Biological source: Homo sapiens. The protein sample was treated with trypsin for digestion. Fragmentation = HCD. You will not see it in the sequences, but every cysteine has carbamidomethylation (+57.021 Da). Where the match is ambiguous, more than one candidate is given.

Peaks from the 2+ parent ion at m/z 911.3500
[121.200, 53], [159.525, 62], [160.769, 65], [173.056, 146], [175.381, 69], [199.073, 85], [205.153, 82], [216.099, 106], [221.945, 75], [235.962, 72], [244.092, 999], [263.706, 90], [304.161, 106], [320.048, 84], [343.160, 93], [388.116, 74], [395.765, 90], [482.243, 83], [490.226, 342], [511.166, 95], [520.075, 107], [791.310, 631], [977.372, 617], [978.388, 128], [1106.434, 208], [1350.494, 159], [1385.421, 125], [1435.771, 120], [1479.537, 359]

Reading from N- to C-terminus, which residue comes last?
Arginine, i.e. R.

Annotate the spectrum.
y2 at 304.16, y4 at 490.23, y7 at 791.31, y9 at 977.37, y10 at 1106.43, y12 at 1350.49, y13 at 1479.54, b2 at 173.06, b3 at 244.09, b4 at 343.16, a3 at 216.10

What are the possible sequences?
DGAVEDEEGEGEDGEER
Conf.: near certain, 99%